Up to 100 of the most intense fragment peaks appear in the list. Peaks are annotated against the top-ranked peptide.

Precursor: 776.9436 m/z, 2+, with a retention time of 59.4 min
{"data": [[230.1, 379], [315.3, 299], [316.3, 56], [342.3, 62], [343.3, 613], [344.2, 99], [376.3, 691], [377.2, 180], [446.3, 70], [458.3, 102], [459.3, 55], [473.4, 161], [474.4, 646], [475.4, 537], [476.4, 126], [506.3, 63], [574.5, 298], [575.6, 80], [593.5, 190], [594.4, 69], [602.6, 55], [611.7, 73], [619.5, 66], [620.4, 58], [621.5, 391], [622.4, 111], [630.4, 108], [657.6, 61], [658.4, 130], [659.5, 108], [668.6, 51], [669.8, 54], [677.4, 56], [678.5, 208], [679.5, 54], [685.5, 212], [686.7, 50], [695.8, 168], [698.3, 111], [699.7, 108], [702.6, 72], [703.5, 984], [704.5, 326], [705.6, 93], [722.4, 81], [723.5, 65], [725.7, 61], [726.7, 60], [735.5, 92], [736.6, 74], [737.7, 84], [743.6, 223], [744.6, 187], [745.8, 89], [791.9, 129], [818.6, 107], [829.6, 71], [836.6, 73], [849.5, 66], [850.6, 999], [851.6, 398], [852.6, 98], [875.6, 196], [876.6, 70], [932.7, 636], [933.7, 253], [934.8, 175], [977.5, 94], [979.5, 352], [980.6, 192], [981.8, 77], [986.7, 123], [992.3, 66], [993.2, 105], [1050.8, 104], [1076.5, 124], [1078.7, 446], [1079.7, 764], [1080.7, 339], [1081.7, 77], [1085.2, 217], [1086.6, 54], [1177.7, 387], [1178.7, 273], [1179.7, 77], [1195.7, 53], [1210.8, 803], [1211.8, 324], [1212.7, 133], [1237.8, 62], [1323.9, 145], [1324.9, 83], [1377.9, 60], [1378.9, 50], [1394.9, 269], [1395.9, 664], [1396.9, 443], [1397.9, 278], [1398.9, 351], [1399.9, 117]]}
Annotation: y1 +K[+229.1629] = 376.3, y3 +VV = 574.5, y4 +E = 703.5, y5 +D = 818.6, y6 +G = 875.6, y7 +G = 932.7, y8 +F = 1079.7, y9 +M = 1210.8, b1 +[+229.1629]-I = 343.3, b2 +M = 474.4, b3 +F = 621.5, b4 +G = 678.5, b5 +G = 735.5, b6 +D = 850.6, b7 +E = 979.5, b8 +V = 1078.7, b9 +V = 1177.7, y4-H2O = 685.5, a1 = 315.3, a2 = 446.3, a3 = 593.5, y1 isotope = 377.2, y3 isotope = 575.6, b3 isotope = 622.4, b4 isotope = 679.5, y4-H2O isotope = 686.7, y4 isotope = 704.5, b6 isotope = 851.6, y6 isotope = 876.6, y7 isotope = 933.7, b7 isotope = 980.6, y8 isotope = 1080.7, b9 isotope = 1178.7, y9 isotope = 1211.8
Best candidate: [+229.1629]-IMFGGDEVVK[+229.1629] - 0.99
Modifications: a TMT 6/10/11-plex tag on the N-terminus and a TMT 6/10/11-plex tag on K10 | Chemical formula: C65[13C]8H119N13[15N]2O19S | Calculated mass: 1551.8736 Da | Mass error: -0.6 ppm | Cleavages seen: 9 of 9 | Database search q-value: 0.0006 | Observed mass: 1551.873 Da

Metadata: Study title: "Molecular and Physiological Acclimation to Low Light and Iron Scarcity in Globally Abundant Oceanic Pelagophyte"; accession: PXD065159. Derived from Pelagomonas calceolata. Sample details: strain: CCMP1756; material: cells; medium: Aquil synthetic seawater; mixed conditions: iron replete, deplete and resupply at high and low light, day and night, plus pooled reference; fraction: 4. Digested with trypsin. Spectra were acquired by CID fragmentation; the instrument was LTQ Orbitrap Velos. Fragment m/z values are accurate only to about 0.5.